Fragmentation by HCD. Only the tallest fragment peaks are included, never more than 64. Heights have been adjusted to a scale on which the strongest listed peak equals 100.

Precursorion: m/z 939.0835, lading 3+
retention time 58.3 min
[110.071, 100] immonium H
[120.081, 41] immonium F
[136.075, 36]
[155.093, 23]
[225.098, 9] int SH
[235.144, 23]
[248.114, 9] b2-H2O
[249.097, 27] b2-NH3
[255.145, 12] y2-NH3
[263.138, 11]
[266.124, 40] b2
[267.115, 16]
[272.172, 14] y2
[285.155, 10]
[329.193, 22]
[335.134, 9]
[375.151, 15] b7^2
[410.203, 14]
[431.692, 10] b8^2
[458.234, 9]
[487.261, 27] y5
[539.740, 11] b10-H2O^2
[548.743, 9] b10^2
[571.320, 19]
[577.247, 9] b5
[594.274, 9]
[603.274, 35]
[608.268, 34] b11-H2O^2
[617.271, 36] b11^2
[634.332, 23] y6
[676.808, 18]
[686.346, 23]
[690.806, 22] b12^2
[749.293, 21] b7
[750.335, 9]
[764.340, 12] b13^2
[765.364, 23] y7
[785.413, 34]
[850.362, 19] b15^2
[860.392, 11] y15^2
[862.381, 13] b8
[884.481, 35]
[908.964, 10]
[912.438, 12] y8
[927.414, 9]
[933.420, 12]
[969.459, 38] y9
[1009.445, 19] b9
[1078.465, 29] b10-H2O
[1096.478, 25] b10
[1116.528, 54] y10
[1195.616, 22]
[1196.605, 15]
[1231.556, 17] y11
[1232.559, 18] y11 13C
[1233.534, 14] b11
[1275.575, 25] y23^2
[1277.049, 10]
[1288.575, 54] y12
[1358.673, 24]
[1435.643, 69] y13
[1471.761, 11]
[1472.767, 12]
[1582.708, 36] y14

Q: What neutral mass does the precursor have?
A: Using (m/z − 1.00728) × 3, the mass is 2814.229 Da.

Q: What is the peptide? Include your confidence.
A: HQSSHGDIFSHFFGDFGFMFGGTPR
ID confidence: very strong

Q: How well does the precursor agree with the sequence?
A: Using the theoretical m/z of 939.0872, one obtains an error of -3.9 ppm.

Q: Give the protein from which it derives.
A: DnaJ homolog subfamily B member 11 (DNAJB11, Q9UBS4), residues 98 to 122.

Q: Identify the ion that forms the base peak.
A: For m/z 110.071, the assignment is immonium H: the immonium ion of histidine.

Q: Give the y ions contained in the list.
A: y2, y5, y6, y7, y8, y9, y10, y11, y12, y13, y14, y15 and y23.